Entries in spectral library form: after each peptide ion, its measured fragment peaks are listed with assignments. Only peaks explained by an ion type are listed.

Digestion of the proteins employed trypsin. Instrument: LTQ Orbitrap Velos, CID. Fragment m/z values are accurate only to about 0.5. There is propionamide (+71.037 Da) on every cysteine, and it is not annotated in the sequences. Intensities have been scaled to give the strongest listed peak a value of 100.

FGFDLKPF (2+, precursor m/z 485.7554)
177.04 8 a2
205.04 35 b2
263.10 60 y2
352.14 23 b3
353.24 1 b3 iso1
373.23 4 y3-H2O
383.80 48 y6(2+)
391.25 37 y3
392.34 3 y3 iso1
412.27 3 y7(2+)
449.23 5 b4-H2O
467.24 53 b4
468.26 18 b4 iso1
476.89 24 precursor-H2O(2+)
504.32 49 y4
505.34 7 y4 iso1
552.32 11 a5
562.40 7 b5-H2O
580.28 39 b5
581.38 6 b5 iso1
619.38 100 y5
620.37 16 y5 iso1
690.48 3 b6-H2O
708.40 37 b6
709.42 8 b6 iso1
766.43 95 y6
767.47 21 y6 iso1
823.44 51 y7
824.46 10 y7 iso1
Confidence: very high, 99%

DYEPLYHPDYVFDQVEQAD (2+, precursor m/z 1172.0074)
671.32 3 y6-H2O
918.57 14 b7
919.41 5 b7 iso1
941.70 19 b15(2+)
951.38 15 y8
968.64 49 y16(2+)
1006.29 14 b16(2+)
1070.20 44 b17(2+)
1096.72 31 b18-H2O(2+)
1105.79 100 b18(2+) or y18-H2O(2+)
1130.42 5 b9
1293.57 8 b10
1294.53 5 b10 iso1
1392.65 18 b11
1393.65 18 b11 iso1
1425.43 9 y12
1539.76 15 b12
1540.66 13 b12 iso1
1562.69 7 y13
1563.77 4 y13 iso1
1654.74 14 b13
1655.70 7 b13 iso1
1725.81 6 y14
1726.82 4 y14 iso1
1782.72 16 b14
1783.77 10 b14 iso1
1881.74 20 b15
1882.72 21 b15 iso1
Confidence: very high, 99%